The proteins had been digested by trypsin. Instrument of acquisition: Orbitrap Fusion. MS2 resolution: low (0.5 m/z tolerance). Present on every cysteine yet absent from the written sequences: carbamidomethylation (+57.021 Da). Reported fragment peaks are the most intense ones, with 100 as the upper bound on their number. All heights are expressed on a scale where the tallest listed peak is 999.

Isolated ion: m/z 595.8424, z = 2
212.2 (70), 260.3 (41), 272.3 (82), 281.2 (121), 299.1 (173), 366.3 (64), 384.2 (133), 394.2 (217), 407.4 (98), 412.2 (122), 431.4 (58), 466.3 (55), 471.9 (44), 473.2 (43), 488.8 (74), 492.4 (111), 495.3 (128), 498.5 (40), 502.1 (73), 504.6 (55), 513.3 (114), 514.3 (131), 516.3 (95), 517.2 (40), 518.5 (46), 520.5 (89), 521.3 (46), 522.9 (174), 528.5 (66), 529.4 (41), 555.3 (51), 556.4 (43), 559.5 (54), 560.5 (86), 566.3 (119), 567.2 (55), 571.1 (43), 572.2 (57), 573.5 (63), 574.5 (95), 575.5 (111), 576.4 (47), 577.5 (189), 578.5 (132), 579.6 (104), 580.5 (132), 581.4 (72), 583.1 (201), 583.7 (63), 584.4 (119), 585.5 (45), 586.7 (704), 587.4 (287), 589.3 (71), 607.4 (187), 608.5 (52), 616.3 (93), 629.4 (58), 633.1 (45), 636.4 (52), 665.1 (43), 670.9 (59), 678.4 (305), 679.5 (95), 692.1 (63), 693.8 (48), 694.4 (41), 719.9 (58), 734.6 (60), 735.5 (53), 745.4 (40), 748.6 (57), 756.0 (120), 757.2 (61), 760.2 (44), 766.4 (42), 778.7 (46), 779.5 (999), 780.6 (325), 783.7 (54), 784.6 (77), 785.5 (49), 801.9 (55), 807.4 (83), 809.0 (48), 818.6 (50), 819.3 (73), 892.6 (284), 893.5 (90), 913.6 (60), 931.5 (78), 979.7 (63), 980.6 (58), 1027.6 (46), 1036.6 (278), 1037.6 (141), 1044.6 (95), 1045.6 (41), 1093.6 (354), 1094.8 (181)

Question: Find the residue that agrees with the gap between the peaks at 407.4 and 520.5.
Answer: Subtraction gives 113.1, which matches the residue mass of leucine or isoleucine (L/I) (113.1).

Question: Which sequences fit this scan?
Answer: PGGSITASLFLK - very high

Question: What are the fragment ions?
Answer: 260.3 = y2, 407.4 = y3, 520.5 = y4, 607.4 = y5, 678.4 = y6, 779.5 = y7, 892.6 = y8, 1036.6 = y10, 1093.6 = y11, 212.2 = b3, 299.1 = b4, 412.2 = b5, 513.3 = b6, 584.4 = b7, 931.5 = b10, 1044.6 = b11, 281.2 = b4-H2O, 394.2 = b5-H2O, 495.3 = b6-H2O, 566.3 = b7-H2O, 766.4 = b9-H2O, 913.6 = b10-H2O, 384.2 = a5, 586.7 = precursor-H2O++, 567.2 = b7-H2O M+1, 585.5 = b7 M+1, 608.5 = y5 M+1, 679.5 = y6 M+1, 780.6 = y7 M+1, 893.5 = y8 M+1, 1037.6 = y10 M+1, 1045.6 = b11 M+1, 1094.8 = y11 M+1

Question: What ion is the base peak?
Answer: m/z 779.5 corresponds to y7, i.e. the last 7 residues (TASLFLK), charge 1+.

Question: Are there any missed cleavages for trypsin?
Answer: Missed sites: 0.